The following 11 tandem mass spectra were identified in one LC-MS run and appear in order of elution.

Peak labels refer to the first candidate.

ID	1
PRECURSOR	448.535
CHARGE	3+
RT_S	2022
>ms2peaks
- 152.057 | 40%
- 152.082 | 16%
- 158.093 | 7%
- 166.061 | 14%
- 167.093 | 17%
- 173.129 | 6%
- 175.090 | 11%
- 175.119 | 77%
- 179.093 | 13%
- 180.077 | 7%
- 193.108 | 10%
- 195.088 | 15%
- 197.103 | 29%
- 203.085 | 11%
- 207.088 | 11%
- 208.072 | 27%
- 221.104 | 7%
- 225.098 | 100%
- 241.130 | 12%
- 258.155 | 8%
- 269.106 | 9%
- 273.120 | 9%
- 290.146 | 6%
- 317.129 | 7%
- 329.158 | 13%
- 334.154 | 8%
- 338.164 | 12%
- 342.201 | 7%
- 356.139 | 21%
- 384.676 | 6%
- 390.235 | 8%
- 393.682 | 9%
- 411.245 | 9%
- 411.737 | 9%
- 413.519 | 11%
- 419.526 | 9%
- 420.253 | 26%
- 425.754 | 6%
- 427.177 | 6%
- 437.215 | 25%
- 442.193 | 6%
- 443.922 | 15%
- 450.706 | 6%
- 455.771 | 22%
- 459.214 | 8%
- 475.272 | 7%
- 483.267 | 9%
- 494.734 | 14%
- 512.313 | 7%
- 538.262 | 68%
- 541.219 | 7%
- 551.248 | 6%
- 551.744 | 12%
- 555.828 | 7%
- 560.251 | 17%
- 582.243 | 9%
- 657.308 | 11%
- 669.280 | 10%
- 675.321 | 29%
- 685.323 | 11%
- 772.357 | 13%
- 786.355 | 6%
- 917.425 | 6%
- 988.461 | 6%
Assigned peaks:
y1-NH3	158.093
int(MA-CO)	175.090
y1	175.119
a2	197.103
int(MA)	203.085
b2-H2O	207.088
b2	225.098
int(HM)	269.106
y2-NH3	273.120
y2	290.146
int(MAN)	317.129
y5-H2O++	329.158
y5++	338.164
b3	356.139
y6-NH3++	393.682
y10+++	419.526
b4	427.177
y3	437.215
y7-NH3++	450.706
y7++	459.214
y8++	494.734
y4	538.262
b5	541.219
y9-H2O++	551.248
y9-NH3++	551.744
y9++	560.251
y5-H2O	657.308
b6	669.280
y5	675.321
y6-NH3	786.355
y7	917.425
y8	988.461
Proposed peptides:
  SHMANQHTFDR 99%
Modifications: none
Protein match: Formate dehydrogenase, alpha subunit, putative (SPO1796, Q5LSH2)
Taxon: Ruegeria pomeroyi

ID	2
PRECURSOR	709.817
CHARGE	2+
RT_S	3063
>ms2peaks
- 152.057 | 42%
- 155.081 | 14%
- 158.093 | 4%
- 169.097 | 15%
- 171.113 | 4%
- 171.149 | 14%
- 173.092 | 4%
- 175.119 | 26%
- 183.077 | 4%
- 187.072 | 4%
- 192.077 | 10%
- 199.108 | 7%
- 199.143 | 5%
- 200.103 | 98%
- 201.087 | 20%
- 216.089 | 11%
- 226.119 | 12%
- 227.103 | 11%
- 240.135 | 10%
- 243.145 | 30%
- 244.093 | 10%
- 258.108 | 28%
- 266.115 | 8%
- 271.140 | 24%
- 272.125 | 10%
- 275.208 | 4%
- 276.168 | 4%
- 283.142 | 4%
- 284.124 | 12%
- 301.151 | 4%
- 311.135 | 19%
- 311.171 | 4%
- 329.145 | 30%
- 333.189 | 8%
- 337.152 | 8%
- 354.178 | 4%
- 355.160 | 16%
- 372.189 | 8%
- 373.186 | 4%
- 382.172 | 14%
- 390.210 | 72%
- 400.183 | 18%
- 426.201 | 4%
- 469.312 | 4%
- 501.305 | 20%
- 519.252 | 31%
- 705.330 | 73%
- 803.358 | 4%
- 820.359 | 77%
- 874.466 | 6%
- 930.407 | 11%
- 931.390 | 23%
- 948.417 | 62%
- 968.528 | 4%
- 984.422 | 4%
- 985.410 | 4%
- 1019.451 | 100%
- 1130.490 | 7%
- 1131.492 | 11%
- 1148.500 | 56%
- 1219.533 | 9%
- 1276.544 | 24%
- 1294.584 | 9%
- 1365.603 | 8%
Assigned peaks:
y1-NH3	158.093
int(AE-CO)	173.092
y1	175.119
int(AE-H2O)	183.077
int(EG)	187.072
b3	200.103
int(AE)	201.087
a4	243.145
int(QD)	244.093
int(GAE)	258.108
b4	271.140
int(AEA)	272.125
y2	276.168
int(EAQ-H2O)	311.135
int(EAQ)	329.145
y3	333.189
a5	372.189
y4-NH3	373.186
b5-H2O	382.172
y4	390.210
b5	400.183
y5	519.252
y6	705.330
y7	820.359
y8-H2O	930.407
y8-NH3	931.390
y8	948.417
y9	1019.451
y10-H2O	1130.490
y10	1148.500
y11	1219.533
y12	1276.544
Proposed peptides:
  AAGAEAQDWEGGTR 99%
Modifications: none
Protein match: VWA domain containing CoxE-like family protein (SPO2644, Q5LQ52)
Taxon: Ruegeria pomeroyi

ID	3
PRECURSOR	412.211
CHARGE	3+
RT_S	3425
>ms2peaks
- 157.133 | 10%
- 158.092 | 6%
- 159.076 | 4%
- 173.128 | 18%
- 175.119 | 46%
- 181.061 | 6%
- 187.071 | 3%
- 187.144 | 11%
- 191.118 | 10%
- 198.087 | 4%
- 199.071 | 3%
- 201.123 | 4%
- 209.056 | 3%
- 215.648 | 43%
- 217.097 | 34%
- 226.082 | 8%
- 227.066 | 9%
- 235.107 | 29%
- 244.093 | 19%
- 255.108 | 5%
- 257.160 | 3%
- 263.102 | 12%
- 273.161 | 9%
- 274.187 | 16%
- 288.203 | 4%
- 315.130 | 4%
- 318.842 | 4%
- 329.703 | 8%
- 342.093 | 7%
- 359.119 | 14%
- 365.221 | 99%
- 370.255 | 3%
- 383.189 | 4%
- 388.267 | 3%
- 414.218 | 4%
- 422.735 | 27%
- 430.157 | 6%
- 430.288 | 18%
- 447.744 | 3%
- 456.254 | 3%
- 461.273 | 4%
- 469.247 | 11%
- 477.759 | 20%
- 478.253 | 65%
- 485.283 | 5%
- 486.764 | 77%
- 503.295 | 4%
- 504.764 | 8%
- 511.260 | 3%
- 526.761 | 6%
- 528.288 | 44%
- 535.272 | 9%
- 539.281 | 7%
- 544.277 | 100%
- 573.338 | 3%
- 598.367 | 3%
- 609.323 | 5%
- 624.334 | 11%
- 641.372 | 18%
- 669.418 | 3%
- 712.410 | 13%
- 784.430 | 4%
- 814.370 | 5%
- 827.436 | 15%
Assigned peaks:
y1-NH3	158.092
int(DA-CO)	159.076
y1	175.119
int(DA)	187.071
y3++	215.648
a2	235.107
int(DQ)	244.093
y2-NH3	257.160
b2	263.102
y4++	273.161
y2	274.187
int(QDA)	315.130
y5++	329.703
int(DQD)	359.119
y6++	365.221
y7-NH3++	414.218
y7++	422.735
int(DQDA)	430.157
y3	430.288
int(AIDR)	456.254
y8-H2O++	477.759
y8-NH3++	478.253
y8++	486.764
y4-NH3	528.288
y9-H2O++	535.272
y9++	544.277
y5-NH3	641.372
y6-NH3	712.410
y7-NH3	827.436
Proposed peptides:
  FDQDAIDRVR 99%
Modifications: none
Protein match: Peptidase, M16 family (SPO3370, Q5LN42)
Taxon: Ruegeria pomeroyi

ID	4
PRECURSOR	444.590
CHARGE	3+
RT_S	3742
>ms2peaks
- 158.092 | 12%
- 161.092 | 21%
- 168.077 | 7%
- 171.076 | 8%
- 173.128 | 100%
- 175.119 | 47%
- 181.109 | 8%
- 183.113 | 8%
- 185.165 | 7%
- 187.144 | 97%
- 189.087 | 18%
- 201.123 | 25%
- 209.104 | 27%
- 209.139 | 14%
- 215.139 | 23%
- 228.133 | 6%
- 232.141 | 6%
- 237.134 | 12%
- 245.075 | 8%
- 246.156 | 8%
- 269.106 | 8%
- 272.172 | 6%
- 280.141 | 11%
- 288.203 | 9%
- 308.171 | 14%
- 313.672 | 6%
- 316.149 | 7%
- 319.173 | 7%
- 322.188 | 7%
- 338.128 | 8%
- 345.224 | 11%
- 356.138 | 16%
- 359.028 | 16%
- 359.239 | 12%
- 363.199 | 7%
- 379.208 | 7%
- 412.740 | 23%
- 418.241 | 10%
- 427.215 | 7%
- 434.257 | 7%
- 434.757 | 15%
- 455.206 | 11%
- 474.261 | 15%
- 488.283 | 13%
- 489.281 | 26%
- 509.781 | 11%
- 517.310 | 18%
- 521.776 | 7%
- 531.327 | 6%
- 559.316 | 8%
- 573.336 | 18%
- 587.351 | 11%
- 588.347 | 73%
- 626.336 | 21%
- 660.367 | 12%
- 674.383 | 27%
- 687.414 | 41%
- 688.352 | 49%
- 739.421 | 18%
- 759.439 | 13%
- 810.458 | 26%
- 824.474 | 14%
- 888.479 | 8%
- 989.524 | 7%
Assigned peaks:
y1-NH3	158.092
y1	175.119
a2	187.144
b2	215.139
int(AVG)	228.133
int(AHA)	280.141
int(VAH)	308.171
y6++	313.672
y3	319.173
int(HAL)	322.188
int(VAHA)	379.208
y4	418.241
y9++	474.261
y5	489.281
y10++	509.781
y11++	559.316
y6	626.336
y7	739.421
y8	810.458
Proposed peptides:
  TLVAHALHAVGSR 99%
Modifications: none
Protein match: C4-dicarboxylate transport transcriptional regulatory protein DctD (dctD-1, Q5LS76)
Taxon: Ruegeria pomeroyi

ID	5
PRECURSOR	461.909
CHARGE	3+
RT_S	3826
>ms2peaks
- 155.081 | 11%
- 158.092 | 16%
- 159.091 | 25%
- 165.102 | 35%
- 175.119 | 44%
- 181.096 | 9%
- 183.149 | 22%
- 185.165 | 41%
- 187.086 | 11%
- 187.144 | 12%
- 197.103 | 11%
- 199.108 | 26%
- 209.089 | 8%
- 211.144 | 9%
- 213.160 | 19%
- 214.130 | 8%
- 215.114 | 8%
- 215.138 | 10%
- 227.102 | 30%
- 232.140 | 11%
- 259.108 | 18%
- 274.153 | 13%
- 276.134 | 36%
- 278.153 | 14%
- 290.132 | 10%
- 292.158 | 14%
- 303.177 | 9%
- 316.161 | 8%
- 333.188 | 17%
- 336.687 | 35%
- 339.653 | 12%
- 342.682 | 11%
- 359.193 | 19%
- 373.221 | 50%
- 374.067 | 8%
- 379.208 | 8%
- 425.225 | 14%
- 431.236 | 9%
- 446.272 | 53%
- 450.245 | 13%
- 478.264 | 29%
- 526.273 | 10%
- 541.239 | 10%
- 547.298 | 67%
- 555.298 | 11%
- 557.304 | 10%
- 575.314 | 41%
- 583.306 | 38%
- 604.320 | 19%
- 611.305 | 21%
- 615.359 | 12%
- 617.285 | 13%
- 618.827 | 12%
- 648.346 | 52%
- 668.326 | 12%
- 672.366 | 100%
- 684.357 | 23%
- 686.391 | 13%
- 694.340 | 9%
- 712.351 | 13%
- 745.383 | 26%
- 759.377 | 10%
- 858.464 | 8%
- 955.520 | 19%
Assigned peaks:
y1-NH3	158.092
imm. W	159.091
y1	175.119
b2-NH3	197.103
b2	214.130
y2-NH3	215.114
y2	232.140
y3-NH3	316.161
y3	333.188
y6++	336.687
b5	425.225
y4	446.272
b10++	526.273
y5-H2O	557.304
y5	575.314
a6	583.306
b6	611.305
y6	672.366
a7	684.357
b7-H2O	694.340
b7	712.351
Proposed peptides:
  GRGPGWTPELTGR 99%
Modifications: none
Protein match: Heparinase II/III-like C-terminal domain-containing protein (SPO3375, Q5LN37)
Taxon: Ruegeria pomeroyi
Apparently also in the isolation window: IVLTPIKEDPTR [z=3] - b2 213.160, y3 373.221, y5 617.285, y6 745.383, y7 858.464, y8 955.520

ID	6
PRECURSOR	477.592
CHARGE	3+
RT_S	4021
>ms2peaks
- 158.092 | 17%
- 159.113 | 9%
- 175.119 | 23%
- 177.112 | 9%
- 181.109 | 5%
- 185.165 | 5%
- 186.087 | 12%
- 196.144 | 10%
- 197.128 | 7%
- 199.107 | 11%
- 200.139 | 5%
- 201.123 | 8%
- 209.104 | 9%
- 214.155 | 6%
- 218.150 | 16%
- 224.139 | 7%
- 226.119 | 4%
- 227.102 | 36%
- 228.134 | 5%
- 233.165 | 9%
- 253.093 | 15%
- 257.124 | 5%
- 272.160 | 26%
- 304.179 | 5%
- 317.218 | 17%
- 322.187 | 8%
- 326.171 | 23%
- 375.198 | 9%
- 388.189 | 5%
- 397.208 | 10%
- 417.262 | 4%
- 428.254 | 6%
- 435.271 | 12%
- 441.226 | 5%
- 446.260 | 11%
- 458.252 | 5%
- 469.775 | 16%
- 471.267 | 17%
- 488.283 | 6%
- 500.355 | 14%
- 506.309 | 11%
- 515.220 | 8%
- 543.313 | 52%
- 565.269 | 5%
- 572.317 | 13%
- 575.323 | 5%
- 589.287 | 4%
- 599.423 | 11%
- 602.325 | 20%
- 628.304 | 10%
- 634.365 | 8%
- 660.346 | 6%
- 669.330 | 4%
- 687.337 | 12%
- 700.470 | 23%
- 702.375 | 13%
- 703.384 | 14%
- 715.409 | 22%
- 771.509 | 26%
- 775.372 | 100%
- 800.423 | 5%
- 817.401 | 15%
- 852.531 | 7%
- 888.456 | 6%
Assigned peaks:
y3++	159.113
y2-H2O	200.139
y2-NH3	201.123
y2	218.150
a2	233.165
y5++	272.160
y3	317.218
int(DLP)	326.171
b7++	388.189
int(PEVA)	397.208
b3	417.262
y4-H2O	428.254
y4	446.260
y5	543.313
b6	660.346
b7	775.372
b8	888.456
Proposed peptides:
  FLRGEGDLPEVAK 99%
Modifications: none
Protein match: Methylamine utilization protein MauG, putative (SPO0858, Q5LV44)
Taxon: Ruegeria pomeroyi

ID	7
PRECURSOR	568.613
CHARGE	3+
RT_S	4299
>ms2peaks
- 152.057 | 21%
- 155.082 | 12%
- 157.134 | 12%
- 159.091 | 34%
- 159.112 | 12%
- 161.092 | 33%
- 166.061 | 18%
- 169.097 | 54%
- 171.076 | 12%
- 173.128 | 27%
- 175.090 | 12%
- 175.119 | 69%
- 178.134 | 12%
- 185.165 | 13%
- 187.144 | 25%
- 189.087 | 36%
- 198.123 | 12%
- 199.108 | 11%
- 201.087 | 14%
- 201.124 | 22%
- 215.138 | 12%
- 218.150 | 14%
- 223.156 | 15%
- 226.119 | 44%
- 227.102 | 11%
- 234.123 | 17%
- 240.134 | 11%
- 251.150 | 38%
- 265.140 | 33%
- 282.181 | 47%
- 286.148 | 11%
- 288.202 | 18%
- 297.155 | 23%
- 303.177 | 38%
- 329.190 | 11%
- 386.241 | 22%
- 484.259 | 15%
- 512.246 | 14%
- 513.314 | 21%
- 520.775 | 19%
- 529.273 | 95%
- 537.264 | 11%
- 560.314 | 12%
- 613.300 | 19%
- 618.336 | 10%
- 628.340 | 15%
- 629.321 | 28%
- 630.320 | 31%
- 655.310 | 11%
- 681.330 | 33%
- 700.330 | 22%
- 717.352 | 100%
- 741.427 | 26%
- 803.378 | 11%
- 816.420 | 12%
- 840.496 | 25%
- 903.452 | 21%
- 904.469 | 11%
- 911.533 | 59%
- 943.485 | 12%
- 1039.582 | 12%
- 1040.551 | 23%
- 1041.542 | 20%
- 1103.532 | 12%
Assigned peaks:
a2	161.092
b2-H2O	171.076
y1	175.119
b2	189.087
y4++	265.140
int(PAL)	282.181
y2-NH3	286.148
y2	303.177
int(PALMA)	484.259
y4-NH3	512.246
y4	529.273
int(PALMAE)	613.300
y5	630.320
y6-NH3	700.330
y6	717.352
y7	816.420
y8	903.452
y10	1103.532
Proposed peptides:
  STPALMAESVSTPEQR 99%
Modifications: none
Protein match: uroporphyrinogen-III C-methyltransferase (cobA-2, Q5LPH5)
Taxon: Ruegeria pomeroyi

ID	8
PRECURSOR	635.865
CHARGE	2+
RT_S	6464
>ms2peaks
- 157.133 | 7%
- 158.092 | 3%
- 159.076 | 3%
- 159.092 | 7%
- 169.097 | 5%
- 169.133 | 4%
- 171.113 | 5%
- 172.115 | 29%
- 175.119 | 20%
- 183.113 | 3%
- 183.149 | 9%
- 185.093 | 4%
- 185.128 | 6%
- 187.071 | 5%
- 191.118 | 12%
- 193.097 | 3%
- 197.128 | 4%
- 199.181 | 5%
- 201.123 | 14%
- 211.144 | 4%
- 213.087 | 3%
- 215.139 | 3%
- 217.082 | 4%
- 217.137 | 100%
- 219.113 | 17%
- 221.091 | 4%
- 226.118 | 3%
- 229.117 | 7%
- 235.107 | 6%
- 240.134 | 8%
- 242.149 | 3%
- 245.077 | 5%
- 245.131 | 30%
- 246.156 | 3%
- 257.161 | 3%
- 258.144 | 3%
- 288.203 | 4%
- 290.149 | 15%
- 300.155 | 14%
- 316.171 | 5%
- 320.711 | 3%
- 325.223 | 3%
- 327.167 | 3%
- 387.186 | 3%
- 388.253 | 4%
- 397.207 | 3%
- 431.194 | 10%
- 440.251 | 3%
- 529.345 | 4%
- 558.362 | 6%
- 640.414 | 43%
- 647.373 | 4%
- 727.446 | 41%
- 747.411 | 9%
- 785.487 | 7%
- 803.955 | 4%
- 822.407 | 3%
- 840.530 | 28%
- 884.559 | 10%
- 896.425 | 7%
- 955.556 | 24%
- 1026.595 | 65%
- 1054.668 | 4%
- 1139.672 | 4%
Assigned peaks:
int(IA-CO)	157.133
y1-NH3	158.092
int(AD-CO)	159.076
int(PA)	169.097
y1	175.119
int(LS-H2O)	183.113
int(SP)	185.093
int(IA)	185.128
int(AD)	187.071
int(LS)	201.123
a2	217.137
int(DL)	229.117
int(PAA)	240.134
b2	245.131
y2	288.203
int(IAD)	300.155
b3	316.171
y6++	320.711
int(SPAA)	327.167
int(ADLS)	387.186
b4	431.194
y6	640.414
y7	727.446
y8	840.530
y9	955.556
y10	1026.595
y11	1139.672
Proposed peptides:
  MIADLSPAAILR 99%
Modifications: none
Protein match: Benzoate-coenzyme A ligase, putative (SPO2069, Q5LRQ6)
Taxon: Ruegeria pomeroyi

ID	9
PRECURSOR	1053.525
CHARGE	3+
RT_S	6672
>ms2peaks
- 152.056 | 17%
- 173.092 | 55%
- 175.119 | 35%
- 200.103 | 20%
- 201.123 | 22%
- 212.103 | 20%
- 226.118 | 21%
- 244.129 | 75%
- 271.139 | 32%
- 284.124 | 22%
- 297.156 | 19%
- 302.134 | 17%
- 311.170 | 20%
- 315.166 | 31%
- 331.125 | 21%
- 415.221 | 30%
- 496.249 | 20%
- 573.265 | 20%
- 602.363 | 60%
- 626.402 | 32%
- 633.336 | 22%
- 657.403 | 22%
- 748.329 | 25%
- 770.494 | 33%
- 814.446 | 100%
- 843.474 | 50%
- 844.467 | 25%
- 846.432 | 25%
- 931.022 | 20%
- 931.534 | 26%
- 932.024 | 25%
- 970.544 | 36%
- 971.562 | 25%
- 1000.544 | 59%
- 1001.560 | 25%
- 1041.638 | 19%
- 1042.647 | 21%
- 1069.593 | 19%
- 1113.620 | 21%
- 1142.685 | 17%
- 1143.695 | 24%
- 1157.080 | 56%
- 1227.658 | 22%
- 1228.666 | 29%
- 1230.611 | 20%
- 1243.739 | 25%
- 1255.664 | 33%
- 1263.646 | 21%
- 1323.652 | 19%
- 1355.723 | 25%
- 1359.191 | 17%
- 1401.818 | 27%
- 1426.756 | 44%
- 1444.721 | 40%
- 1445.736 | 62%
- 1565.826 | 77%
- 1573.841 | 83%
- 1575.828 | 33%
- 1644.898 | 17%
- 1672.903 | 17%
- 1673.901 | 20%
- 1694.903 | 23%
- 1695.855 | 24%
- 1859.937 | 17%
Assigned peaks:
b2	173.092
b3-H2O	226.118
b3	244.129
int(AAQ)	271.139
int(PDA)	284.124
b4-H2O	297.156
int(PNV)	311.170
b4	315.166
b6-H2O	496.249
y5	602.363
int(PFC(cam)TIE)	748.329
y7	814.446
y9	970.544
y10	1069.593
y21++	1157.080
y22++	1230.611
y12	1255.664
y15	1565.826
Proposed peptides:
  TAAAQAANFPFC(cam)TIEPNVGEVGVPDARLDK 90%
Modifications: carbamidomethylation on C12
Protein match: Ribosome-binding ATPase YchF (ychF, Q5LV85)
Taxon: Ruegeria pomeroyi
Apparently also in the isolation window: TNDEAGDGTTTATVLAQAIVR [z=2] - y1 175.119, b3 331.125, y6 657.403, y7 770.494, y10 1041.638, y11 1142.685, y12 1243.739, y17 1644.898

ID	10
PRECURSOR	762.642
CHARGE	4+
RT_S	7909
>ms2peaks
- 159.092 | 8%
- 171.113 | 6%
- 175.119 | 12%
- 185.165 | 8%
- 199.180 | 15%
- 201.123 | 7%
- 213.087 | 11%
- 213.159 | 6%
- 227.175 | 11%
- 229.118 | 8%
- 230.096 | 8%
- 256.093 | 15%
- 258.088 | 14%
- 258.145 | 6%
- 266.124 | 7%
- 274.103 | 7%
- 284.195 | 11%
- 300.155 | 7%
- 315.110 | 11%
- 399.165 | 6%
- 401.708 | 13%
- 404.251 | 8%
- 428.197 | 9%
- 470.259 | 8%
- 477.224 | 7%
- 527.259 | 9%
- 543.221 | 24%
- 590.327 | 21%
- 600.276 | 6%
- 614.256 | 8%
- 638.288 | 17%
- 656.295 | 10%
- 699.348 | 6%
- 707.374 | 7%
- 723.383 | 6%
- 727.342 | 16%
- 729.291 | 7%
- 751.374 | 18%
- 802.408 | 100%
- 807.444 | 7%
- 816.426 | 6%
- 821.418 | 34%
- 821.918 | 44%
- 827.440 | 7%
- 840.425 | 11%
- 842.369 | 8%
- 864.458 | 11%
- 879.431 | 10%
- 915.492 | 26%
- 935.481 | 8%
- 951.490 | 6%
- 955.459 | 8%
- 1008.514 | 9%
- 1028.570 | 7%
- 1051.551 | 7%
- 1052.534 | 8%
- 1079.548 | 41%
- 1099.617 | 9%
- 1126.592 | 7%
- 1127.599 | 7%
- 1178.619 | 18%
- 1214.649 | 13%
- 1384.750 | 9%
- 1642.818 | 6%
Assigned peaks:
imm. W	159.092
int(AV)	171.113
int(VL-CO)	185.165
int(IL-CO)	199.180
int(LS)	201.123
int(DP)	213.087
int(VL)	213.159
int(IL)	227.175
int(EV)	229.118
b3-H2O	256.093
y2-H2O	258.145
int(GAH)	266.124
b3	274.103
int(AVL)	284.195
int(LDA)	300.155
int(PC(cam)G)	315.110
int(PDW)	399.165
y6++	401.708
y3	404.251
int(PC(cam)GL)	428.197
int(PDWK)	527.259
int(PC(cam)GLD)	543.221
y4	590.327
int(PC(cam)GLDA)	614.256
b7	638.288
a8	723.383
b8	751.374
y6	802.408
y14++	821.418
y14++ iso1	821.918
b9	864.458
y7	915.492
y16++	935.481
b10	951.490
b11	1008.514
y8	1028.570
a12	1051.551
b12	1079.548
y9	1099.617
b13	1178.619
y10	1214.649
y12	1384.750
Proposed peptides:
  GSEVGAHILSGAVLDPC(cam)GLDALIPDWKEK 99%
Modifications: carbamidomethylation on C17
Protein match: Electron transfer flavoprotein-ubiquinone oxidoreductase (SPO0316, Q5LXA0)
Taxon: Ruegeria pomeroyi

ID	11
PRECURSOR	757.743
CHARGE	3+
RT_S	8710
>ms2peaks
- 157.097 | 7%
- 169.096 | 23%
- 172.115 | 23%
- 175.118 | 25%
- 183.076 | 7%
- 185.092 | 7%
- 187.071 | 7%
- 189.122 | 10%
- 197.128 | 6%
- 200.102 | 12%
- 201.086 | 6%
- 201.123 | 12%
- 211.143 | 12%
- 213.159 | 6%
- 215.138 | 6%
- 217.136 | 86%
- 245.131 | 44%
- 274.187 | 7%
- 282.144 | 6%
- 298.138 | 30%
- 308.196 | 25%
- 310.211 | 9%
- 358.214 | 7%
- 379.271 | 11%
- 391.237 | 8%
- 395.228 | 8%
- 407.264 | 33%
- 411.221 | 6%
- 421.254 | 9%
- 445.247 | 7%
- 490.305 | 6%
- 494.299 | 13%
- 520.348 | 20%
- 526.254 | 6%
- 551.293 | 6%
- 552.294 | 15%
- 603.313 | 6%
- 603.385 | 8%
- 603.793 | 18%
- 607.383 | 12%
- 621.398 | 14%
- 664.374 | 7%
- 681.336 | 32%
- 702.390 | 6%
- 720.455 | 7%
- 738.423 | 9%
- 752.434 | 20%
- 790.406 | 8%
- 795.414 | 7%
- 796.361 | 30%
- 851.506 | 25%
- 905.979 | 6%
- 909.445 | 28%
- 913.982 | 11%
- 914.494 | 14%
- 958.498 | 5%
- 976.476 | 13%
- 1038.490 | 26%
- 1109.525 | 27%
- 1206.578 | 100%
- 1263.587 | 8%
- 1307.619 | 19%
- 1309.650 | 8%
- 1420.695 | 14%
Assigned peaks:
int(SP-CO)	157.097
int(PA)	169.096
y1	175.118
int(AE-H2O)	183.076
int(SP)	185.092
int(IT-H2O)	197.128
int(AE)	201.086
int(IS)	201.123
int(PL)	211.143
int(LV)	213.159
int(IT)	215.138
a2	217.136
b2	245.131
y2	274.187
int(SPP)	282.144
int(PAE)	298.138
int(PPL)	308.196
int(PLV)	310.211
b3	358.214
int(ISPP)	395.228
int(PPLV)	407.264
int(PAEI)	411.221
y3	421.254
b4	445.247
int(PPLVI)	520.348
y4	552.294
y10++	603.793
int(PPLVIT)	621.398
y5	681.336
b7	752.434
y6	796.361
b8	851.506
y7	909.445
y16++	913.982
y8	1038.490
y9	1109.525
y10	1206.578
y11	1307.619
y12	1420.695
Proposed peptides:
  MIISPPLVITPAEIDEMFVR 99%
Modifications: none
Protein match: Aminotransferase, class III (SPO3471, Q5LMU1)
Taxon: Ruegeria pomeroyi
Apparently also in the isolation window: AQAEEMLKDEILKNLDTLGEGQDVMLK [z=4] - b2 200.102, y3 391.237, y4 490.305, y7 790.406, y9 976.476

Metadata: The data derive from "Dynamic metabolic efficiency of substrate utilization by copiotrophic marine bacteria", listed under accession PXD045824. The study's record names Alteromonas macleodii and Ruegeria pomeroyi DSS-3. Recorded for this sample: strain: DSS-3; material: cells; medium: glucose + acetate. Proteolytic enzyme: trypsin. Tandem mass spectra were obtained on Orbitrap Fusion.